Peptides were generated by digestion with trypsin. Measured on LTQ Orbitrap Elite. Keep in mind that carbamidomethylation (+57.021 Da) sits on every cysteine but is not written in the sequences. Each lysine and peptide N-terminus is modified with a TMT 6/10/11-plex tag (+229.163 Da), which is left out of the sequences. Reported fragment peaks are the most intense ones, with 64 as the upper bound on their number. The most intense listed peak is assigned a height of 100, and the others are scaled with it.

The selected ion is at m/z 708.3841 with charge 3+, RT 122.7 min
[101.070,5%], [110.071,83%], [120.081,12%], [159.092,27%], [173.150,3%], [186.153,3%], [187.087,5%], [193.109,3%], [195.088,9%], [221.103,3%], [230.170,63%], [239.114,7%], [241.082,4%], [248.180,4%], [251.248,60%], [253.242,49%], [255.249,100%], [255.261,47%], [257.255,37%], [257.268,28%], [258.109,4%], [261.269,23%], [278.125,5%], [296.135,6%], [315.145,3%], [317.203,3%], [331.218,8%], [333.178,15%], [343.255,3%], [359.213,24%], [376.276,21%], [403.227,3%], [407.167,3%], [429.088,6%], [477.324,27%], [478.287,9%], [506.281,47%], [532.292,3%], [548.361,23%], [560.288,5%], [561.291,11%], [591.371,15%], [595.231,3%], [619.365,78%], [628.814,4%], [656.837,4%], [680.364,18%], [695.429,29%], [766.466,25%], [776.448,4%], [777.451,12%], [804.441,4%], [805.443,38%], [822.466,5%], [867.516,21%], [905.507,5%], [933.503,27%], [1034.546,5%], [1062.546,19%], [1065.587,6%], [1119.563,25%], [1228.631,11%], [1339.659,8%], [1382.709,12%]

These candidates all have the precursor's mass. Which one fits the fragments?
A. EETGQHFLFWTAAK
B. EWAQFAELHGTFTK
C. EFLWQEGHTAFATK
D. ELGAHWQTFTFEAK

Option C: EFLWQEGHTAFATK. Count of matched b and y ions: 2 for A, 3 for B, 14 for C and 2 for D.

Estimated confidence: 0.99
Fragment annotation: 101.070 (Imm-Q) | 110.071 (Imm-H) | 120.081 (Imm-F) | 159.092 (Imm-W) | 195.088 (internal-GH) | 221.103 (internal-HT-18) | 230.170 (intact tag) | 239.114 (internal-HT) | 258.109 (internal-QE) | 278.125 (internal-GHT-18) | 296.135 (internal-GHT) | 315.145 (internal-WQ) | 331.218 (a1) | 359.213 (b1) | 376.276 (y1) | 477.324 (y2) | 478.287 (a2) | 506.281 (b2) | 548.361 (y3) | 591.371 (a3) | 619.365 (b3) | 628.814 (b8^2) | 695.429 (y4) | 766.466 (y5) | 777.451 (a4) | 805.443 (b4) | 867.516 (y6) | 905.507 (a5) | 933.503 (b5) | 1034.546 (a6) | 1062.546 (b6) | 1119.563 (b7) | 1339.659 (b9-18)